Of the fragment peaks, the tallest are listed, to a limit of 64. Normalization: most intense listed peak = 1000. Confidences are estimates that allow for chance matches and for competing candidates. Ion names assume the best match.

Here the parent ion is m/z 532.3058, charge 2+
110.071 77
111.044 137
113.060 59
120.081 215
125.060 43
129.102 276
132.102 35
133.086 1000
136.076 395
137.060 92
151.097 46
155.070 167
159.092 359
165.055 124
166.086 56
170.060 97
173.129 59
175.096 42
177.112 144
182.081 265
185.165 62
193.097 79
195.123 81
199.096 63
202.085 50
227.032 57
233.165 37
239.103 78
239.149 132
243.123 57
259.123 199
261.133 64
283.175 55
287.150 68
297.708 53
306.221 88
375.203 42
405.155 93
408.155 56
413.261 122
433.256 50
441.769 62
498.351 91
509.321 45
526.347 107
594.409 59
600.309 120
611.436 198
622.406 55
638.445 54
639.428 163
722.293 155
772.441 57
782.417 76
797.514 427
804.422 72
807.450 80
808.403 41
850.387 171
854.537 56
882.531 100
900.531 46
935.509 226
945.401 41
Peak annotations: 182.08 [y1], 239.10 [y2], 807.45 [y6], 935.51 [y7], 413.26 [b3], 526.35 [b4], 639.43 [b5], 882.53 [b7], 441.77 [b7++], 239.15 [b2-H2O], 509.32 [b4-NH3], 622.41 [b5-NH3], 433.26 [b7-NH3++], 498.35 [a4], 611.44 [a5], 854.54 [a7], 136.08 [imm Y], 159.09 [imm W]
Proposed peptide: KQRIIWGY (prob. 99%)
Formula: C51H78N14O11 | Error: -0.4 ppm | Matched intensity: 33% | Backbone bonds with an ion: 7 of 7 | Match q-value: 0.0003 | Organism: Homo sapiens | Observed mass: 1062.597 Da

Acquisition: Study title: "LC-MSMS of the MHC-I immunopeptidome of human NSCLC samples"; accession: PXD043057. Species of origin: Homo sapiens. Experimental condition: material: lung tumor tissue; clinical group: non-small cell lung carcinoma; extract: MHC class I immunoprecipitation (W6/32), eluted peptides. Prep note: protease digestion skipped. Instrument used: orbitrap.